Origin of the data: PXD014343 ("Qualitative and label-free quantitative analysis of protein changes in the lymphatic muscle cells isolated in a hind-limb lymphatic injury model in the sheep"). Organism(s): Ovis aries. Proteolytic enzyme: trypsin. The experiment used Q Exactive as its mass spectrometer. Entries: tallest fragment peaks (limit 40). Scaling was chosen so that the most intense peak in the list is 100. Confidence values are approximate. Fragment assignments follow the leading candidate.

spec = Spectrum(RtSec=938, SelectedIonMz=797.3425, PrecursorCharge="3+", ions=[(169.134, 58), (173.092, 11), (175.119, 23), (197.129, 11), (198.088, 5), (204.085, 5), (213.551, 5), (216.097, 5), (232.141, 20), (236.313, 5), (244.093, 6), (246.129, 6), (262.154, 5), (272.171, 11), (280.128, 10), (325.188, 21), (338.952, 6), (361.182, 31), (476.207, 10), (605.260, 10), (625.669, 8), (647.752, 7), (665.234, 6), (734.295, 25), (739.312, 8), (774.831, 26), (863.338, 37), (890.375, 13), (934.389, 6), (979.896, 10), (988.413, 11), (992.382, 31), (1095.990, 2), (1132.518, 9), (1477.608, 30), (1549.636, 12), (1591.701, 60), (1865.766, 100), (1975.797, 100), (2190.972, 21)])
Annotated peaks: 175.119 [y_1 +R], 232.141 [y_2 +G], 361.182 [y_3 +E], 476.207 [y_4 +D], 605.260 [y_5 +E], 734.295 [y_6 +E], 863.338 [y_7 +E], 992.382 [y_8 +E], 1477.608 [y_13], 739.312 [y_13(2+)], 774.831 [y_14(2+) +A], 1865.766 [y_17 +STE], 1975.797 [y_18-H2O], 988.413 [y_18-H2O(2+)], 280.128 [b_3-H2O], 173.092 [a_2], 169.134 [internal PV-CO], 197.129 [internal PV], 198.088 [internal QS-H2O], 216.097 [internal QS], 244.093 [internal EN], 325.188 [internal PVQ]
Possible peptides:
* EAPVQSTEAGGENKEEEEDEGR: very strong, 99%
Modified residues: none | Chemical formula: C94H148N28O45 | Cleavages seen: 11 of 21 | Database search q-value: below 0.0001 | Source protein: Uncharacterized protein (LRRFIP1, A0AC11APP3) | Taxon: Ovis aries | Stretches of unproven order: E1-Q5, S6-E8, G10-K14